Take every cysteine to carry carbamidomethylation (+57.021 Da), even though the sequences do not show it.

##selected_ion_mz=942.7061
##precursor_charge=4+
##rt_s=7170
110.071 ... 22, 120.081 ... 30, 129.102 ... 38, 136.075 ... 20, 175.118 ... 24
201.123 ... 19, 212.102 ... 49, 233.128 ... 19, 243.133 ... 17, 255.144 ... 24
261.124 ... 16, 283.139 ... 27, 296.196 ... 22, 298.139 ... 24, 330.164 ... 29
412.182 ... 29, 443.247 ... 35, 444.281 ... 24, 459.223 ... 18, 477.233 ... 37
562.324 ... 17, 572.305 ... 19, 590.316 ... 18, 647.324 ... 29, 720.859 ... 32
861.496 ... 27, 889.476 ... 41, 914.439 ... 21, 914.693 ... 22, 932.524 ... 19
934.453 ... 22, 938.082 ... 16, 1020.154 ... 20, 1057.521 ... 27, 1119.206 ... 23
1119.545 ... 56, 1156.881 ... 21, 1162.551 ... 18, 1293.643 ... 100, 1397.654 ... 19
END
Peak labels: 175.118 -> y1 +R; 861.496 -> y7; 932.524 -> y8 +A; 1057.521 -> y19 2+; 1119.206 -> y30 3+; 212.102 -> b3 +GGP; 283.139 -> b4 +A; 412.182 -> b5 +E; 255.144 -> a4; 298.139 -> int PAE; 110.071 -> imm H; 120.081 -> imm F; 1119.545 -> y30 3+ M+1
Candidate sequences:
* GGPAEGQLQENDRVAMVNGVSMDNVEHAFAVQQLR at M+1 | toss-up

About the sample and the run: Derived from Homo sapiens. Digestion enzyme: trypsin. Spectra were acquired by HCD fragmentation.